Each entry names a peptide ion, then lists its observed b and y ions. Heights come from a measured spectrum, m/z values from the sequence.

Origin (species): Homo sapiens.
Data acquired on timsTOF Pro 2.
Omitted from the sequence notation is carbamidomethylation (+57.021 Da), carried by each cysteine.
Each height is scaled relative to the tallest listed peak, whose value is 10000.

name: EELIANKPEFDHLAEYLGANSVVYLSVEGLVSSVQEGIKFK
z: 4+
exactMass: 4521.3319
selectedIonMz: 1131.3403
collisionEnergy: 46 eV
peak_list:
  - [1007.002, 10000, "b17^2+"]
  - [1221.103, 9863, "b22^2+"]
  - [868.928, 9790, "b15^2+"]
  - [667.888, 9238, "y12^2+"]
  - [422.276, 8613, "y3"]
  - [768.888, 8125, "b13^2+"]
  - [1393.752, 7915, "y26^2+"]
  - [804.407, 6943, "b14^2+"]
  - [1221.684, 6528, "y11"]
  - [853.970, 6460, "y16^2+"]
  - [1255.679, 6318, "y24^2+"]
  - [1312.221, 6318, "y25^2+"]
  - [950.460, 5903, "b16^2+"]
  - [670.341, 5762, "b6"]
  - [712.346, 5488, "b12^2+"]
  - [1191.649, 5415, "y22^2+"]
  - [1035.583, 5278, "y9"]
  - [1122.615, 5210, "y10"]
  - [948.551, 4792, "y8"]
  - [1408.711, 4167, "b25^2+"]
  - [372.177, 3958, "b3"]
  - [1391.789, 3750, "y13"]

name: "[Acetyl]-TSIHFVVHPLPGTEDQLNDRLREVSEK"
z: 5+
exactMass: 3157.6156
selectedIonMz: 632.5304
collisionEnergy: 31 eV
peak_list:
  - [587.324, 10000, "b10^2+"]
  - [826.446, 7314, "b7"]
  - [993.498, 6768, "y17^2+"]
  - [344.182, 6167, "b3"]
  - [481.241, 6118, "b4"]
  - [462.256, 5723, "y4"]
  - [836.920, 5674, "b15^2+"]
  - [231.098, 5273, "b2"]
  - [1173.641, 5122, "b10"]
  - [1098.566, 4526, "y19^2+"]
  - [779.407, 4031, "b14^2+"]
  - [743.902, 3879, "y12^2+"]
  - [801.416, 3730, "y13^2+"]
  - [916.461, 3433, "y15^2+"]
  - [944.972, 3235, "y16^2+"]
  - [727.377, 2786, "b6"]
  - [482.256, 2737, "b8^2+"]
  - [591.298, 2737, "y5"]
  - [628.309, 2040, "b5"]
  - [963.505, 1443, "b8"]

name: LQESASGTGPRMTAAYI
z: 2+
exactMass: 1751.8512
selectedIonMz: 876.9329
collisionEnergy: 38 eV
peak_list:
  - [616.294, 10000, "b6"]
  - [673.315, 7661, "b7"]
  - [242.150, 6914, "b2"]
  - [458.225, 5820, "b4"]
  - [774.363, 5474, "b8"]
  - [1215.579, 4924, "b12"]
  - [1224.604, 4478, "y12"]
  - [529.262, 4429, "b5"]
  - [922.482, 4377, "y8"]
  - [979.503, 4280, "y9"]
  - [437.239, 3879, "y4"]
  - [295.165, 3433, "y2"]
  - [538.287, 3433, "y5"]
  - [1080.551, 3384, "y10"]
  - [1084.538, 3035, "b11"]
  - [1295.641, 2986, "y13"]
  - [1387.663, 2886, "b14"]
  - [1511.716, 2438, "y15"]
  - [1458.701, 2289, "b15"]
  - [1137.572, 1990, "y11"]
  - [371.193, 1791, "b3"]
  - [669.328, 1692, "y6"]
  - [1382.673, 895, "y14"]
  - [831.384, 497, "b9"]
  - [1316.626, 497, "b13"]
  - [825.429, 448, "y7"]

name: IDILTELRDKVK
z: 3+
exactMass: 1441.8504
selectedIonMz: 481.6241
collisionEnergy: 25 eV
peak_list:
  - [665.390, 10000, "y11^2+"]
  - [551.335, 9102, "y9^2+"]
  - [494.793, 6240, "y8^2+"]
  - [607.877, 4917, "y10^2+"]
  - [379.748, 3618, "y6^2+"]
  - [444.269, 2861, "y7^2+"]
  - [648.880, 2080, "b11^2+"]
  - [229.118, 1962, "b2"]
  - [374.276, 1537, "y3"]
  - [988.579, 1537, "y8"]
  - [887.531, 1512, "y7"]
  - [342.202, 1277, "b3"]
  - [758.488, 1111, "y6"]

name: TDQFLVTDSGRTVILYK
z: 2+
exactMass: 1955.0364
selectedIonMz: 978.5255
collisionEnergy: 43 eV
peak_list:
  - [536.344, 10000, "y4"]
  - [1321.638, 7559, "b12"]
  - [492.209, 7251, "b4"]
  - [704.361, 7178, "b6"]
  - [423.260, 6948, "y3"]
  - [1252.690, 3894, "y11"]
  - [1646.875, 3816, "b15"]